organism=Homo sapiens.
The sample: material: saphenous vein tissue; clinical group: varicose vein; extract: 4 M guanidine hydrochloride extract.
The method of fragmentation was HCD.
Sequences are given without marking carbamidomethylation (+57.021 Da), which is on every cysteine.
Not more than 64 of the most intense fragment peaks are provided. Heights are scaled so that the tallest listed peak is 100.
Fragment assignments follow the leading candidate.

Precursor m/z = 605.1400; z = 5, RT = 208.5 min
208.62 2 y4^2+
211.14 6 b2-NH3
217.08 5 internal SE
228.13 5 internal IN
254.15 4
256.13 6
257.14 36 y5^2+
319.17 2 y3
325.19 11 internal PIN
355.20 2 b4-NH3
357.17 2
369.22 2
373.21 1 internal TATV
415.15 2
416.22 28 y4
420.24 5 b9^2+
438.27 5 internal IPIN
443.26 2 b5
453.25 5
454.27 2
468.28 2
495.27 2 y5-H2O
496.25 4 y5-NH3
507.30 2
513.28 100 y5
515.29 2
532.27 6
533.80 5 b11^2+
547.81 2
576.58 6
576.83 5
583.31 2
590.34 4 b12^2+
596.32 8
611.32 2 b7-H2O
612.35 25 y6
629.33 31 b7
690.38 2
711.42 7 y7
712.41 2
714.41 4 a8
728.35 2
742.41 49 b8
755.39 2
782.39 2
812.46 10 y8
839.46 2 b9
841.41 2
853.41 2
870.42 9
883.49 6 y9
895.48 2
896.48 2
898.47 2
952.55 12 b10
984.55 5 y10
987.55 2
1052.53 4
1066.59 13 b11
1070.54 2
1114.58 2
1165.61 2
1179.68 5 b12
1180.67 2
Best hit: KVGSAADIPINISETDLSLLTATVVPPSGR - 0.90
Modifications: none | Monoisotopic mass: 3020.6394 Da | Backbone bonds with an ion: 15 of 29 | Protein match: Filamin-A (FLNA, P21333) | Species: Homo sapiens | Neutral mass: 3020.664 Da | Order taken from the database: K1-A5, A6-D7, S13-L20, S28-R30